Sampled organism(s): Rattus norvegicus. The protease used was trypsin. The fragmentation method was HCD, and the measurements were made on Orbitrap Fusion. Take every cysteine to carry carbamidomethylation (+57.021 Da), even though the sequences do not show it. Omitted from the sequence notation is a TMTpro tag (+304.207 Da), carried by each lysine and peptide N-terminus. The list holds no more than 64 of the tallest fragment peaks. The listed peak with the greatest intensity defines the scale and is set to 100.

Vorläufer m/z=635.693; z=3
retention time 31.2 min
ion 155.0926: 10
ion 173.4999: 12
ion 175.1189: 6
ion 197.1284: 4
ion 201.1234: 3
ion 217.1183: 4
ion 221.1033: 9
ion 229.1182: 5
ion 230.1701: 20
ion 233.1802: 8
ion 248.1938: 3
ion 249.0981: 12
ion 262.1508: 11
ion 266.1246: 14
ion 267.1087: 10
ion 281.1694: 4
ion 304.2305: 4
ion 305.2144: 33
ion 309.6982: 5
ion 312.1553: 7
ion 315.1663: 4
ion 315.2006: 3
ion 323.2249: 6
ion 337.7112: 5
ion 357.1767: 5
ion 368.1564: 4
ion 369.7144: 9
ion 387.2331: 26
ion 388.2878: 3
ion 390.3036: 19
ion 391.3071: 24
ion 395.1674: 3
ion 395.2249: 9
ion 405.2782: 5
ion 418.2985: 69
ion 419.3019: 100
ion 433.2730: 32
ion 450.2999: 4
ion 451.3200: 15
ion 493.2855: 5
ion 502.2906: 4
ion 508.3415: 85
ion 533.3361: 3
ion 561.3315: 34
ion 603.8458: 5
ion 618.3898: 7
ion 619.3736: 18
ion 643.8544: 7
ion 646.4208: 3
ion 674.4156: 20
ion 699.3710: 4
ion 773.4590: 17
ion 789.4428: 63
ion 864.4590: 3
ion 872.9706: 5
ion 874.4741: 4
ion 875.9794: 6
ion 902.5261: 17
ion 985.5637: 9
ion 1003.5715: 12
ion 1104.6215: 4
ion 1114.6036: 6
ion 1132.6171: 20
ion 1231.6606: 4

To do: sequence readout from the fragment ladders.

From precursor m/z 635.693 and charge 3+, the neutral mass comes to 1904.057 Da.

y ions in order from the C-terminus, measured from water plus a proton (19.018):
y1 451.3200: +432.3022 = K(+304.21)
y2 508.3415: +57.0215 = G
y4 773.4590: +265.1175 = a gap consistent with H + Q
y 1231.6606: +458.2016 = a gap of unknown composition
From the last y ion to the intact peptide (MH+): 673.40 = a gap of unknown composition

Starting from a proton (1.007), the b series reads from the N-terminus:
b1 433.2730: +432.2657 = Q with the terminal +304.21
b2 561.3315: +128.0585 = Q
b3 674.4156: +113.0841 = L/I
b4 789.4428: +115.0272 = D
b5 902.5261: +113.0833 = L/I
b6 1003.5715: +101.0454 = T
b7 1132.6171: +129.0456 = E

Combined: QQLDLTE{265.1175}GK. These steps give only the mass of each gap. L is written for L/I.

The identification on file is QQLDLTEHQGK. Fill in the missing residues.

Gap 265.1175 -> HQ (265.117)
The whole peptide comes to 1904.061 Da, against 1904.057 measured.

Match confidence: high
Annotated peaks: int LD-CO (201.1234), int LD (229.1182), int EH-H2O (249.0981), int HQ (266.1246), int EH (267.1087), whole tag (305.2144), int QLD (357.1767), int TEH (368.1564), y(4)(2+) (387.2331), int EHQ (395.1674), a(1) (405.2782), b(1) (433.2730), y(1) (451.3200), y(2) (508.3415), a(2) (533.3361), b(2) (561.3315), y(3)-H2O (618.3898), y(3)-NH3 (619.3736), a(3) (646.4208), b(3) (674.4156), b(9)(2+) (699.3710), y(4) (773.4590), b(4) (789.4428), b(5) (902.5261), b(6)-H2O (985.5637), b(6) (1003.5715), a(7) (1104.6215), b(7)-H2O (1114.6036), b(7) (1132.6171), y(8) (1231.6606)